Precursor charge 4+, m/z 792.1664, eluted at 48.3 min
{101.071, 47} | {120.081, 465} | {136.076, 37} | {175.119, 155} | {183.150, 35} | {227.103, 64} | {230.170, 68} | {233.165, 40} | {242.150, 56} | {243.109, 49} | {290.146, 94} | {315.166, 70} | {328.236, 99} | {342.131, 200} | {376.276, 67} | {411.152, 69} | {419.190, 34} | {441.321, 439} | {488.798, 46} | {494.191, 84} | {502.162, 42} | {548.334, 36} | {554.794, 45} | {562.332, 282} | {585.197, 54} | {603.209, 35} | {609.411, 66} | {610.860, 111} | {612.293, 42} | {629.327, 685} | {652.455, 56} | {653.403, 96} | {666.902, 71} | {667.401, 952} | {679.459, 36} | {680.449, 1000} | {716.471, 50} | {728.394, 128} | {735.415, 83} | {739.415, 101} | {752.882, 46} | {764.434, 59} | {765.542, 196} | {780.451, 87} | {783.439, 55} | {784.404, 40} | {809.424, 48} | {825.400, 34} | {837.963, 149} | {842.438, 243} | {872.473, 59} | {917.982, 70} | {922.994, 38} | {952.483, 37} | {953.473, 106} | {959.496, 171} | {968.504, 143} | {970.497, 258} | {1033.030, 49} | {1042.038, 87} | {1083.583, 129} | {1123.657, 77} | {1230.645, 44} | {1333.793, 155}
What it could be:
#1 [TMT6plex]-EK[TMT6plex]PYFPIPEDC[Carbamidomethyl]TFIQNVPLEDR [0.99]
Modifications: a TMT 6/10/11-plex tag on the N-terminus, a TMT 6/10/11-plex tag on K2 and carbamidomethylation on C11; Chemical formula: C139[13C]8H223N31[15N]2O42S; Calculated mass: 3164.6258 Da; Precursor mass error: +3.4 ppm; Explained intensity: 64%; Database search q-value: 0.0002; Protein: Heterogeneous nuclear ribonucleoprotein U (Hnrnpu, Q6IMY8); Observed mass: 3164.636 Da
Identified fragments:
{101.071, 47} = Imm-Q | {120.081, 465} = Imm-F | {136.076, 37} = Imm-Y | {175.119, 155} = y(1) | {183.150, 35} = none | {227.103, 64} = internal PE | {230.170, 68} = tag ion | {233.165, 40} = none | {242.150, 56} = internal IQ | {243.109, 49} = internal QN | {290.146, 94} = y(2) | {315.166, 70} = y(5)++ | {328.236, 99} = none | {342.131, 200} = internal PED | {376.276, 67} = none | {411.152, 69} = none | {419.190, 34} = y(3) | {441.321, 439} = none | {488.798, 46} = b(4)++ | {494.191, 84} = none | {502.162, 42} = internal PEDC[Carbamidomethyl] | {548.334, 36} = none | {554.794, 45} = none | {562.332, 282} = b(5)++ | {585.197, 54} = none | {603.209, 35} = internal PEDC[Carbamidomethyl]T | {609.411, 66} = none | {610.860, 111} = b(6)++ | {612.293, 42} = none | {629.327, 685} = y(5) | {652.455, 56} = none | {653.403, 96} = none | {666.902, 71} = none | {667.401, 952} = b(7)++ | {679.459, 36} = none | {680.449, 1000} = none | {716.471, 50} = b(2) | {728.394, 128} = y(6) | {735.415, 83} = none | {739.415, 101} = none | {752.882, 46} = none | {764.434, 59} = none | {765.542, 196} = none | {780.451, 87} = b(9)++ | {783.439, 55} = none | {784.404, 40} = none | {809.424, 48} = none | {825.400, 34} = none | {837.963, 149} = b(10)++ | {842.438, 243} = y(7) | {872.473, 59} = none | {917.982, 70} = b(11)++ | {922.994, 38} = none | {952.483, 37} = y(8)-H2O | {953.473, 106} = y(8)-NH3 | {959.496, 171} = b(12)-H2O++ | {968.504, 143} = b(12)++ | {970.497, 258} = y(8) | {1033.030, 49} = b(13)-H2O++ | {1042.038, 87} = b(13)++ | {1083.583, 129} = y(9) | {1123.657, 77} = b(5) | {1230.645, 44} = y(10) | {1333.793, 155} = b(7)

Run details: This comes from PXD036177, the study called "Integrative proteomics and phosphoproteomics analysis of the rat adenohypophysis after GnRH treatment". Origin (species): Rattus norvegicus. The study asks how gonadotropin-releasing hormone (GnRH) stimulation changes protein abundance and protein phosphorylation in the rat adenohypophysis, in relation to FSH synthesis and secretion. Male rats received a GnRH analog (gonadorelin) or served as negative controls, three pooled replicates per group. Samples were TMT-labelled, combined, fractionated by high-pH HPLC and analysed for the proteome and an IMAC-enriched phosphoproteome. Recorded for this sample: material: adenohypophysis; multiplexed conditions: negative control and GnRH (gonadorelin) treated. Enzyme used for proteolysis: trypsin. Precursors were fragmented using HCD; instrument: Q Exactive HF.